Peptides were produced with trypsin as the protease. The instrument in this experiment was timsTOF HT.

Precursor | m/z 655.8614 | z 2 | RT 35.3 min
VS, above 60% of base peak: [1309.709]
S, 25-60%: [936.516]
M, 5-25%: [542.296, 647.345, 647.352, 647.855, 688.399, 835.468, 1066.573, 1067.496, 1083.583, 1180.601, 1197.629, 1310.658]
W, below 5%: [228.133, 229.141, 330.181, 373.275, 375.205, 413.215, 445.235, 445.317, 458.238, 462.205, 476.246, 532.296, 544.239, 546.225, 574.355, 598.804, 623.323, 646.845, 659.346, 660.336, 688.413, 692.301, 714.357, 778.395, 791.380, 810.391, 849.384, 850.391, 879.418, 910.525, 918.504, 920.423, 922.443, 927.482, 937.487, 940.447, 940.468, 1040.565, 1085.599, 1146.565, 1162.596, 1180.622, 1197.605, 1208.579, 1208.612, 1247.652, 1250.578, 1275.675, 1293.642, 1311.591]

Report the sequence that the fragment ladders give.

Given a precursor m/z of 655.8614 and a charge of 2+, the neutral mass equals 1309.708 Da.

The y ions, taken from the C-terminus, build up from water plus a proton (19.018):
y(n) 445.317: +426.299 = residues not identified by this step
y(n) 574.355: +129.038 = E
y(n) 688.399: +114.044 = N
y(n) 835.468: +147.069 = F
y(n) 936.516: +101.048 = T
y(n) 1083.583: +147.067 = F
y(n) 1197.629: +114.046 = N
Subtracting the last y ion from MH+: 113.09 = L/I

b ions read from the N-terminal end; the starting point is a proton (1.007):
b2 228.133: +227.126 = a gap consistent with A + R, or L/I + N, or Q + V
b3 375.205: +147.072 = F
b4 476.246: +101.041 = T
b5 623.323: +147.077 = F

That gives LNFTFNE[426.299]; these steps do not settle the rest. Read L as L or I.

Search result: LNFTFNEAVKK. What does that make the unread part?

AVKK weighs 426.295, for the gap of 426.299.
The whole peptide comes to 1309.703 Da, against 1309.708 measured.

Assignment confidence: near certain, 99%
Fragment matches:
445.317  y4
574.355  y5
688.399  y6
835.468  y7
936.516  y8
1083.583  y9
542.296  y9(2+)
1197.629  y10
228.133  b2
375.205  b3
476.246  b4
623.323  b5
918.504  y8-H2O
1180.601  y10-NH3
458.238  b4-H2O
849.384  b7-NH3
920.423  b8-NH3
646.845  prec-H2O(2+)
647.345  prec-NH3(2+)
647.352  prec-H2O(2+) M+1
647.855  prec-H2O(2+) M+2